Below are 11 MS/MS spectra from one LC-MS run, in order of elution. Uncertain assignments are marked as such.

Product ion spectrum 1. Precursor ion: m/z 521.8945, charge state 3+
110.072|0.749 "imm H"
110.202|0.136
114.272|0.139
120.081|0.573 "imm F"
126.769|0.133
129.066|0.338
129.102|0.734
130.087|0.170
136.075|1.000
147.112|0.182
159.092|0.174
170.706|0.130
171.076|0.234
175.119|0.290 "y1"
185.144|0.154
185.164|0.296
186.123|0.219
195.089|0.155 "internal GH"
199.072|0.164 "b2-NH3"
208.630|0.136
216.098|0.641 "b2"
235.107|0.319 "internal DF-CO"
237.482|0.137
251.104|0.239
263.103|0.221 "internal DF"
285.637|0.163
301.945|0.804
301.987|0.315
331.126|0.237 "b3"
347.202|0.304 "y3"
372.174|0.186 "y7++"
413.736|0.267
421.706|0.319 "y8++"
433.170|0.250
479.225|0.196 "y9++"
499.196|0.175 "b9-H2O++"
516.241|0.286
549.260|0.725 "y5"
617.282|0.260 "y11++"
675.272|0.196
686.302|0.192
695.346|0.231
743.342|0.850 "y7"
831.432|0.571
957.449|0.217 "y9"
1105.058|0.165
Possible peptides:
1) TNDFEDVGHSDTAR, probability 0.99

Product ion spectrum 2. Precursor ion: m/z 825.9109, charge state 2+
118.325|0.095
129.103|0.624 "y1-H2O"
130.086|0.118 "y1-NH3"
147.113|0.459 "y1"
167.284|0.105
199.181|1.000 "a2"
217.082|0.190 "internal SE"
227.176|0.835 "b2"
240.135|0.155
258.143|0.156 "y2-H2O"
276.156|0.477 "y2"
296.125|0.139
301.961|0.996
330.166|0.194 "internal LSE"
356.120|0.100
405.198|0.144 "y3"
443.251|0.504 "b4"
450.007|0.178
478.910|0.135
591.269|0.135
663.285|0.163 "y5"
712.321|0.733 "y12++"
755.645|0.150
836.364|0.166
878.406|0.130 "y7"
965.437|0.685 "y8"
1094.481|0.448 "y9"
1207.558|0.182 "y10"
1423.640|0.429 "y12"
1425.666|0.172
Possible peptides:
1) ILSELESSKEEEEK picked at isotope +1, probability 0.99

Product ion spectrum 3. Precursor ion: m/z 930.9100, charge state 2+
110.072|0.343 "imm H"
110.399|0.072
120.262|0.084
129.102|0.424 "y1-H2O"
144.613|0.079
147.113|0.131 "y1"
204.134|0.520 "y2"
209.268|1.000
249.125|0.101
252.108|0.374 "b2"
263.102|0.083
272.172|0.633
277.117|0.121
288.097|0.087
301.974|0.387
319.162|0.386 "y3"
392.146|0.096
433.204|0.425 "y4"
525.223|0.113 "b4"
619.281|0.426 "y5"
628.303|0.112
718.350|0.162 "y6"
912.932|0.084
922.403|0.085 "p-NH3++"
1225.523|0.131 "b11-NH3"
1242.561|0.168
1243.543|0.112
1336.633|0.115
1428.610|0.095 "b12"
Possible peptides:
1) HNC(+57.02)LSDESSIVWNN(+0.98)GK, probability 0.99

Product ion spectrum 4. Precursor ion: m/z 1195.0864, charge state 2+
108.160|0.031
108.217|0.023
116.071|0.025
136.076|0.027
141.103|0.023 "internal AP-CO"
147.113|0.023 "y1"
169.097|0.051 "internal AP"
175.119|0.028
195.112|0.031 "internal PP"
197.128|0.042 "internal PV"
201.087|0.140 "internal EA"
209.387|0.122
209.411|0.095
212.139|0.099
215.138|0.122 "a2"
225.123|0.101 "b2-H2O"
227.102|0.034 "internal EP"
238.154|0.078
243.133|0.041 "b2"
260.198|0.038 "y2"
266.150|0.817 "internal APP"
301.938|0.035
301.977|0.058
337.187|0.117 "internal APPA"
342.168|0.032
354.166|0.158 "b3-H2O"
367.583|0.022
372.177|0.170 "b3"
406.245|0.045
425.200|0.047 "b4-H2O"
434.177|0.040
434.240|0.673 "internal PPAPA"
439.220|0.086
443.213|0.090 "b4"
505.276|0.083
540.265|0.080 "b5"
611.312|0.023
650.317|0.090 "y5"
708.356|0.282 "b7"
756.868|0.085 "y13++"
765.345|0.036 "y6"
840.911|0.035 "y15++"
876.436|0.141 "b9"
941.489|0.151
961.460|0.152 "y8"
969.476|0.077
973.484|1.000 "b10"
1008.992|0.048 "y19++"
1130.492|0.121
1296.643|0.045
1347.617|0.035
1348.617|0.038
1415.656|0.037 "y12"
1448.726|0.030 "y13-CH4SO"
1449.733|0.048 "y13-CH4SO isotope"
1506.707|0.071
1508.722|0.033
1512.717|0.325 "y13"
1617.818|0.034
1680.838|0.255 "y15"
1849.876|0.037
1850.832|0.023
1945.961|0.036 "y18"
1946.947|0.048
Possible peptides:
1) EIEAPPAPAPPVEEPVDM(+15.99)NEIK picked at isotope +1, probability 0.99

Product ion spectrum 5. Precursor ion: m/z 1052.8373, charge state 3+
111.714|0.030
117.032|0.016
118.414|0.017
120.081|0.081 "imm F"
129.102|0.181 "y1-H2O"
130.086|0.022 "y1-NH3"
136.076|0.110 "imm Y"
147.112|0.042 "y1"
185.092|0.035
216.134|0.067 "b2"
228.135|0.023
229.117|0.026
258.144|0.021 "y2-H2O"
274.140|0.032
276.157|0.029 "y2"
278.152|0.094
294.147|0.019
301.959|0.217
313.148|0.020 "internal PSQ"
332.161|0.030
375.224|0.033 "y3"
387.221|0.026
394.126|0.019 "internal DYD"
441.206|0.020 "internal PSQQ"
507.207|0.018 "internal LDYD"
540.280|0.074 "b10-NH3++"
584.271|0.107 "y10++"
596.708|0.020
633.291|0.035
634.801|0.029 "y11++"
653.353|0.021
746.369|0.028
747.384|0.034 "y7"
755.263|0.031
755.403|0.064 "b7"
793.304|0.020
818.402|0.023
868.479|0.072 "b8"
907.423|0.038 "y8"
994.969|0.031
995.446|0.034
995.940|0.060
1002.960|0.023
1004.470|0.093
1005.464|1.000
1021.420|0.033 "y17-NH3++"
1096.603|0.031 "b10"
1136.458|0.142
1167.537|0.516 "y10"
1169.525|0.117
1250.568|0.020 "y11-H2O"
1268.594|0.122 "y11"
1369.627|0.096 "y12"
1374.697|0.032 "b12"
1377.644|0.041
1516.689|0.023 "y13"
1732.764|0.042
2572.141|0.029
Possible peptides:
1) SKPSQQVILDYDYTFTTPYC(+57.02)GSEVVEK picked at isotope +2, probability 0.99

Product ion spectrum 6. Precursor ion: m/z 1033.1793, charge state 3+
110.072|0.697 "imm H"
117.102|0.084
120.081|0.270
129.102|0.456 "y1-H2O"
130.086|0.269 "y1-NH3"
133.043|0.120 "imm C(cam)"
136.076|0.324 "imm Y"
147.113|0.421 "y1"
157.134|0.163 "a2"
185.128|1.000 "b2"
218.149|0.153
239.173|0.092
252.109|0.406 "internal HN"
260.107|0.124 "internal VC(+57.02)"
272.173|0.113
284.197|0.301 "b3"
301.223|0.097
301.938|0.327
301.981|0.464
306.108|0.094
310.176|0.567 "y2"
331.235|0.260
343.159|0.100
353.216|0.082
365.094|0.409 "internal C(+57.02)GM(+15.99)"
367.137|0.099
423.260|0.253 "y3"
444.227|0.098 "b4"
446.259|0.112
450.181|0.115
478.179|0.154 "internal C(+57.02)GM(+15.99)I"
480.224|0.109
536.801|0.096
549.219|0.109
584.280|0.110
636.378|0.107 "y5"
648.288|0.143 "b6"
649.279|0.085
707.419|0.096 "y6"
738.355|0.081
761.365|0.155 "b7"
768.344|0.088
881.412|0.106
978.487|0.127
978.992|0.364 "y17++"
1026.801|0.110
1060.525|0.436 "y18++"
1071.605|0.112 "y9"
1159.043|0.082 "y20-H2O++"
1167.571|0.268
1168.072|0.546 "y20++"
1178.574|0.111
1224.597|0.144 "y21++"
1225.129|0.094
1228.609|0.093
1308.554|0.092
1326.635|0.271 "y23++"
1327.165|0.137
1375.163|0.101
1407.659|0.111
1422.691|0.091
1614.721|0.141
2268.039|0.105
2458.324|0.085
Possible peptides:
1) IAVC(+57.02)GM(+15.99)ISQYN(+0.98)LEDQEGVHNLANVIYK picked at isotope +2, probability 0.55
2) IAVC(+57.02)GM(+15.99)ISQYNLEDQEGVHN(+0.98)LANVIYK picked at isotope +2, probability 0.15
3) IAVC(+57.02)GM(+15.99)ISQYNLEDQ(+0.98)EGVHNLANVIYK picked at isotope +2, probability 0.15
4) something unlisted, probability 0.15

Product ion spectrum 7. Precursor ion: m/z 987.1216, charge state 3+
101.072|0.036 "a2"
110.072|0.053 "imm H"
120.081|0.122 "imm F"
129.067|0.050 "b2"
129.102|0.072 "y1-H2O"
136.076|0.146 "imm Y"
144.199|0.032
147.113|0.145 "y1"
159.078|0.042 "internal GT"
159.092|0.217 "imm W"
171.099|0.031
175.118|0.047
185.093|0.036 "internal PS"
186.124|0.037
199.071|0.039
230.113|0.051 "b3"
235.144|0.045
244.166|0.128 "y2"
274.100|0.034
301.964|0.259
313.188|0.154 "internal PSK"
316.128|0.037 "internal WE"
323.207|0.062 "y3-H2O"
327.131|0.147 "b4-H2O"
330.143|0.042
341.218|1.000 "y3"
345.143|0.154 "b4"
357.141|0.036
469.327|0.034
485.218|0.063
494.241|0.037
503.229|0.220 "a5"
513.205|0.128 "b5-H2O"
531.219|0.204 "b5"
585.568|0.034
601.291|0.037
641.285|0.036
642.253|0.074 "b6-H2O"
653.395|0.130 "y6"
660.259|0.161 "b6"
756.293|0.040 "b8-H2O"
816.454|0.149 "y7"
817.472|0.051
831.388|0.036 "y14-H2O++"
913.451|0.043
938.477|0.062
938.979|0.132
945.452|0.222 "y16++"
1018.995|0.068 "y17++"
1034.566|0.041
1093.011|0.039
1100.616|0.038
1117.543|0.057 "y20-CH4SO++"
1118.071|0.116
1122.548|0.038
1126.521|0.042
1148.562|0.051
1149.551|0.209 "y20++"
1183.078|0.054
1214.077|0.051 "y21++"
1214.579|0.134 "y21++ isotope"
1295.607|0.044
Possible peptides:
1) AGTDWEGGFFPLTM(+15.99)HFSEDYPSKPPK picked at isotope +2, probability 0.90

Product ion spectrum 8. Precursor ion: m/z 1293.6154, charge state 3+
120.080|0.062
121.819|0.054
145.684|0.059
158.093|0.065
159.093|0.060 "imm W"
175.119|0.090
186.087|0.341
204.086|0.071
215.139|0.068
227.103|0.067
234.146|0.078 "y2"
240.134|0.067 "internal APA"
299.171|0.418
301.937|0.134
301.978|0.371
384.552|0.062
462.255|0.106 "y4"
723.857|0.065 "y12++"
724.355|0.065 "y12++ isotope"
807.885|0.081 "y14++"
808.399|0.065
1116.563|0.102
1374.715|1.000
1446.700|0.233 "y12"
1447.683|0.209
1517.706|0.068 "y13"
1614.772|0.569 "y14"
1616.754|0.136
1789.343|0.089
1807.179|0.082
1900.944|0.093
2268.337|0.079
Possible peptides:
1) WDLHMGQTSTSSVLTNSASTSAPAPAMQEWEIDLSK picked at isotope +2, probability 0.55
2) something unlisted, probability 0.45

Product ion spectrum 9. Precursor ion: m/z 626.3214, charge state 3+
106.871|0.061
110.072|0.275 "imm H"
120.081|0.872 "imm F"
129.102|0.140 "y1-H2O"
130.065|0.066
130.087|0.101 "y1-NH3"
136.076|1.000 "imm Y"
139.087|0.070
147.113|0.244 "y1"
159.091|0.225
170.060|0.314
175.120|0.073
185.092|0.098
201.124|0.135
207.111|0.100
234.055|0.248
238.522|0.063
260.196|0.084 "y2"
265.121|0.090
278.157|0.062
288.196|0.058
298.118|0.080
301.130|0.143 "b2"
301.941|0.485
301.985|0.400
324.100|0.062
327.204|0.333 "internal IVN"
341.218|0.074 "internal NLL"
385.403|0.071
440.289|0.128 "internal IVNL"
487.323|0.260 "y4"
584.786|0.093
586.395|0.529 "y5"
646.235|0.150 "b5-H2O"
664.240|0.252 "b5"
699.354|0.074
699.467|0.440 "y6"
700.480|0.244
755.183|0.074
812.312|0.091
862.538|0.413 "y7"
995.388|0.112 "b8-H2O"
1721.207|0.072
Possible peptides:
1) HYM(+15.99)ESFTTYIVNLLK picked at isotope +2, probability 0.99

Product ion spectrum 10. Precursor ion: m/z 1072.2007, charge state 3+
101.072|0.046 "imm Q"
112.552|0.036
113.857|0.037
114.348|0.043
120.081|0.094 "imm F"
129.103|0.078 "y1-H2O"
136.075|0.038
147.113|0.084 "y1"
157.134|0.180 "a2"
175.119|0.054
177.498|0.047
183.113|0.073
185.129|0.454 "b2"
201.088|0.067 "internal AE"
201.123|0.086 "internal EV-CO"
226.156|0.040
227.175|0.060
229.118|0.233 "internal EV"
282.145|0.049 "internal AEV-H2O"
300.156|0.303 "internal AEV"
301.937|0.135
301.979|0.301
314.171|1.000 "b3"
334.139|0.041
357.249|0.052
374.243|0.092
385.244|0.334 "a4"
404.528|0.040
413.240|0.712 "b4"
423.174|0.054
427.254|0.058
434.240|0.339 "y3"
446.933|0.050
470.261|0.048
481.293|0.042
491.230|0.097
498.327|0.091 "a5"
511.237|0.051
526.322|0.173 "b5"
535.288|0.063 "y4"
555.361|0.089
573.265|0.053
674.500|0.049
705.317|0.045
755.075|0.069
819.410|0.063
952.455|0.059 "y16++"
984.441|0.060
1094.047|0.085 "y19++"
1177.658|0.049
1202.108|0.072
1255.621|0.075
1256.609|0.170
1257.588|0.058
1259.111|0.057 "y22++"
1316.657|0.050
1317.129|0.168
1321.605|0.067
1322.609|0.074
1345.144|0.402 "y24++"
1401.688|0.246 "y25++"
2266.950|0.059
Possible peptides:
1) LAEVIGDDSQAVIC(+57.02)ATGFRPGFDIFTPW(+3.99)K, probability 0.40
2) something unlisted, probability 0.60

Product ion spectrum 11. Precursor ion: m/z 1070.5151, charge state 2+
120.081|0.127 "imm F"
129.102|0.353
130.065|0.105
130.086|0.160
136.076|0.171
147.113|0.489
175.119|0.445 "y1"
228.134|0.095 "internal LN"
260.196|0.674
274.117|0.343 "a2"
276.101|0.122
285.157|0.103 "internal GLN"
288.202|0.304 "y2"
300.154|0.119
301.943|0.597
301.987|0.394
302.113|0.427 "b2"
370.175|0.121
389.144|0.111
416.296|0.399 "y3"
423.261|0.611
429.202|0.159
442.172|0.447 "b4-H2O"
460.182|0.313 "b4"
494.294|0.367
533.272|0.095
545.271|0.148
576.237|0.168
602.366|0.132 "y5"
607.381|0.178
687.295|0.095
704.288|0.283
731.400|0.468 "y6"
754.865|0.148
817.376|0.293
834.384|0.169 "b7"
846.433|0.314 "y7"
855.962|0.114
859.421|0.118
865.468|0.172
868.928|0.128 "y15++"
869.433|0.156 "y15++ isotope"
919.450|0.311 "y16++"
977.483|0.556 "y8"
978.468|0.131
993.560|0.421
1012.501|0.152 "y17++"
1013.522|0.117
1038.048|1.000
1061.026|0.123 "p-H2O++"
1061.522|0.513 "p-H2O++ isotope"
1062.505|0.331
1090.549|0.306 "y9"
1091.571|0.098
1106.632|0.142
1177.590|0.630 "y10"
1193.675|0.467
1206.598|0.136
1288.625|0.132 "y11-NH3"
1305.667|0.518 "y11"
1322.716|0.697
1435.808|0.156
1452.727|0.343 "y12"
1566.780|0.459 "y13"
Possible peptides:
1) DWTGLNFQSIMDEADKIR picked at isotope +1, probability 0.99

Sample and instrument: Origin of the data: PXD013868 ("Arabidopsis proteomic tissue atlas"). The specimen is from Arabidopsis thaliana. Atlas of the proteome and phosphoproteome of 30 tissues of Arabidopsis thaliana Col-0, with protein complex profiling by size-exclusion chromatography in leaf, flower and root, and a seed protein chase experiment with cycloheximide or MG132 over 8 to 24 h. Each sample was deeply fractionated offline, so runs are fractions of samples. The protease used was trypsin. Note that the data were acquired on Q Exactive HF with HCD fragmentation.